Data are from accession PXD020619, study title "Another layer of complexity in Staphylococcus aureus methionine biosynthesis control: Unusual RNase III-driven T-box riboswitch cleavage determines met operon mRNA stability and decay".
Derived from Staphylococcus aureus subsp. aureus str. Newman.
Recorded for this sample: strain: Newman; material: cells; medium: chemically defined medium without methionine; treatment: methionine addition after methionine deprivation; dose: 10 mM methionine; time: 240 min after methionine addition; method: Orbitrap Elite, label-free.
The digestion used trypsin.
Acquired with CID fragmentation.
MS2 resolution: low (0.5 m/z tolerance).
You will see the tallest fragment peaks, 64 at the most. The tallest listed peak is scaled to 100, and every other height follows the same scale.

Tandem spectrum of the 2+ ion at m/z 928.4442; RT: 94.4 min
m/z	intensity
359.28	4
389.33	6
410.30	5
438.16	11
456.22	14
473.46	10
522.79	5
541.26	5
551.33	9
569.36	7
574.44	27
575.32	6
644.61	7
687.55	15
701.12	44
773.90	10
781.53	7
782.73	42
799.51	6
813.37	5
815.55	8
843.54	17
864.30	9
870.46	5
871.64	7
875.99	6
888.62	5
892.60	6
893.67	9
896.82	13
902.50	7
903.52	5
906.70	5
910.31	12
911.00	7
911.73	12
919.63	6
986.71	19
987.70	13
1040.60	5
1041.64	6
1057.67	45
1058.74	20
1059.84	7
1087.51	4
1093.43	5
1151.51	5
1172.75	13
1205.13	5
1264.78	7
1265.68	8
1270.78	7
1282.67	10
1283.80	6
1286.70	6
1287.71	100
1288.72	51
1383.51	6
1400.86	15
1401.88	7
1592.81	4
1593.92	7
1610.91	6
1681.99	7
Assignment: EYYIN(+0.98)DAGNQITNLAR, firm
Modifications: deamidation on N5
Chemical formula: C80H122N22O29
Calculated monoisotopic mass: 1854.8748 Da
Precursor mass error: -0.5 ppm
Bonds covered: 14 of 15
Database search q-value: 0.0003
Organism: Staphylococcus aureus
Precursor neutral mass: 1854.874 Da
Identified fragments:
359.28	4	y3
389.33	6	?
410.30	5	?
438.16	11	b3-18
456.22	14	b3
473.46	10	y4
522.79	5	?
541.26	5	?
551.33	9	b4-18
569.36	7	b4
574.44	27	y5
575.32	6	y5+i
644.61	7	y12^2
687.55	15	y6
701.12	44	y13^2
773.90	10	?
781.53	7	b6-18
782.73	42	y14^2
799.51	6	b6
813.37	5	?
815.55	8	y7
843.54	17	?
864.30	9	y15^2
870.46	5	b7
871.64	7	?
875.99	6	?
888.62	5	?
892.60	6	?
893.67	9	?
896.82	13	?
902.50	7	?
903.52	5	?
906.70	5	?
910.31	12	?
911.00	7	?
911.73	12	?
919.63	6	p-18^2
986.71	19	y9
987.70	13	y9+i
1040.60	5	y10-17
1041.64	6	b9
1057.67	45	y10
1058.74	20	y10+i
1059.84	7	?
1087.51	4	?
1093.43	5	?
1151.51	5	b10-18
1172.75	13	y11
1205.13	5	?
1264.78	7	b11-18
1265.68	8	b11-17
1270.78	7	y12-17
1282.67	10	b11
1283.80	6	b11+i
1286.70	6	?
1287.71	100	y12
1288.72	51	y12+i
1383.51	6	?
1400.86	15	y13
1401.88	7	y13+i
1592.81	4	b14-18
1593.92	7	b14-17
1610.91	6	b14
1681.99	7	b15